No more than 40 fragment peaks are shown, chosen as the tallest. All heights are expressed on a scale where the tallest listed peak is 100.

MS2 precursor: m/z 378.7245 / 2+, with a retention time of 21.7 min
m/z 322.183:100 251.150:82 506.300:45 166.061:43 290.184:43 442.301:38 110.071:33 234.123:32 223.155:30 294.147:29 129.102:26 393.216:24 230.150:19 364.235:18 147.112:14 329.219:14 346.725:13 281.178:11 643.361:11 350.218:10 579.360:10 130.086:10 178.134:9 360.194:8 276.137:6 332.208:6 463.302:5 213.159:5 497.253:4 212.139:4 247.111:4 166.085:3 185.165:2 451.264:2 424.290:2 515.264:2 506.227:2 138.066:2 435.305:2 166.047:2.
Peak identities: {"y1 +K": 147.112, "y2 +M[+15.9949]": 294.147, "y3 +V": 393.216, "y4 +I": 506.300, "y5 +H": 643.361, "y5(2+)": 322.183, "b2 +IH": 251.150, "b3 +I": 364.235, "b4 +V": 463.302, "y1-H2O": 129.102, "y1-NH3": 130.086, "y2-CH4SO": 230.150, "y2-H2O": 276.137, "y3-CH4SO": 329.219, "y4-CH4SO": 442.301, "y5-CH4SO": 579.360, "y5-CH4SO(2+)": 290.184, "a2": 223.155, "a4": 435.305, "prec-CH4SO(2+)": 346.725, "IV-CO internal": 185.165, "IV internal": 213.159, "VM[+15.9949] internal": 247.111, "HIV internal": 350.218, "IVM[+15.9949] internal": 360.194, "HIVM[+15.9949] internal": 497.253, "imm H": 110.071}
Interpretation: IHIVM[+15.9949]K
Reliability: 99%
PTMs: oxidation on M5 | Formula: C34H61N9O8S | Backbone bonds with an ion: 5 of 5 | Species: Homo sapiens

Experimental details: The sample was taken from Homo sapiens. Cleaved with trypsin. Fragmentation was carried out by HCD.